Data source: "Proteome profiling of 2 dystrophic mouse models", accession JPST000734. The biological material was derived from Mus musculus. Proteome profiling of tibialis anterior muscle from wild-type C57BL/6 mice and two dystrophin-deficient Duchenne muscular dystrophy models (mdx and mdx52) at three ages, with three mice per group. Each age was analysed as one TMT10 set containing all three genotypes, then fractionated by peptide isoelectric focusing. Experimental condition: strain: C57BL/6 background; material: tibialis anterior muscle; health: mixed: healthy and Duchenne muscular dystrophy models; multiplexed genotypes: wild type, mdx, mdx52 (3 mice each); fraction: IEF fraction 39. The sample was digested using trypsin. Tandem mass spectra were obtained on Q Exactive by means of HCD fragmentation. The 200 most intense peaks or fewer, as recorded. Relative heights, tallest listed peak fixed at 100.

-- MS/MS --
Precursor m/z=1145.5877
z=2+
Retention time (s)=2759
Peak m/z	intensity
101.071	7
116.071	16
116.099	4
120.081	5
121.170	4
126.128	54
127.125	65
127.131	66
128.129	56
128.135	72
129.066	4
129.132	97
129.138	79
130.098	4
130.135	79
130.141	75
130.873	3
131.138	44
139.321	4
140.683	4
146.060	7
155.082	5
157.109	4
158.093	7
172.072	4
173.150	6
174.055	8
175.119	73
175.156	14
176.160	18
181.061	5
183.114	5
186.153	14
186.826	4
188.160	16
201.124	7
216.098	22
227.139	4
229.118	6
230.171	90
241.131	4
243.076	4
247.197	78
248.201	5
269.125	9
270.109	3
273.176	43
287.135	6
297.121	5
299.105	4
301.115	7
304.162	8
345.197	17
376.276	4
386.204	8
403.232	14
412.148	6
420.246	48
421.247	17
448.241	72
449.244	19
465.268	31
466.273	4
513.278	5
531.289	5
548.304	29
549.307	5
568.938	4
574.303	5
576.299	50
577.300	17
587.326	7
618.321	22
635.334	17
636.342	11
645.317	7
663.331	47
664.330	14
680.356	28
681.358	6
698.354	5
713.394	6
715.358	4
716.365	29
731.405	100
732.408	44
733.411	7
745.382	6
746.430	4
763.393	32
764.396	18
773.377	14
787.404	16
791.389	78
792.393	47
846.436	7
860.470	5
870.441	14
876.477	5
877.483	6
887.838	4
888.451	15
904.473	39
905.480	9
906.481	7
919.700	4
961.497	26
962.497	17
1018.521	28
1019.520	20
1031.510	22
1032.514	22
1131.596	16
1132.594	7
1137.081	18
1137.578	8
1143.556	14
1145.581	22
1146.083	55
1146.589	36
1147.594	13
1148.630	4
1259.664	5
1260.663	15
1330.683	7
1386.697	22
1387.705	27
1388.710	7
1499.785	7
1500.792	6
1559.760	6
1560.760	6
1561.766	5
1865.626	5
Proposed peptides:
  [TMT6plex]-W[Dioxidation]QSQLGGLQGQDLSQVER [probable, 90%]
PTMs: a TMT 6/10/11-plex tag on the N-terminus and dioxidation on W1
Theoretical neutral mass: 2289.1552 Da
Mass error: +2.5 ppm
Intensity explained: 78%
Bond coverage: 16 of 17
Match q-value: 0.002
From protein: Laminin subunit alpha-5 (Lama5, Q61001)
Organism: Mus musculus
Fragment ions: 101.071 (Q immonium), 126.128 (reporter ion), 127.125 (reporter ion), 127.131 (reporter ion), 128.129 (reporter ion), 128.135 (reporter ion), 129.132 (reporter ion), 129.138 (reporter ion), 130.135 (reporter ion), 130.141 (reporter ion), 131.138 (reporter ion), 157.109 (y1-H2O), 158.093 (y1-NH3), 175.119 (y1), 183.114 (internal LS-H2O), 201.124 (internal LS), 216.098 (internal QS), 229.118 (internal DL), 230.171 (cleaved tag), 287.135 (y2-NH3), 301.115 (internal GQD), 304.162 (y2), 386.204 (y3-NH3), 403.232 (y3), 420.246 (a1), 421.247 (a1+i), 448.241 (b1), 449.244 (b1+i), 513.278 (y4-H2O), 531.289 (y4), 548.304 (a2), 549.307 (a2+i), 576.299 (b2), 577.300 (b2+i), 618.321 (y5), 635.334 (a3), 636.342 (a3+i), 645.317 (b3-H2O), 663.331 (b3), 664.330 (b3+i), 713.394 (y6-H2O), 731.405 (y6), 732.408 (y6+i), 733.411 (y6+2i), 763.393 (a4), 764.396 (a4+i), 773.377 (b4-H2O), 791.389 (b4), 792.393 (b4+i), 846.436 (y7), 876.477 (a5), 904.473 (b5), 905.480 (b5+i), 906.481 (b5+2i), 961.497 (b6), 962.497 (b6+i), 1018.521 (b7), 1019.520 (b7+i), 1031.510 (y9), 1032.514 (y9+i), 1131.596 (b8), 1132.594 (b8+i), 1137.081 (precursor-NH3(2+)), 1137.578 (precursor-NH3(2+)+i), 1145.581 (precursor(2+)), 1146.083 (precursor(2+)+i), 1146.589 (precursor(2+)+2i), 1259.664 (b9), 1386.697 (y13), 1387.705 (y13+i), 1388.710 (y13+2i), 1499.785 (y14), 1500.792 (y14+i), 1559.760 (b12), 1560.760 (b12+i), 1561.766 (b12+2i)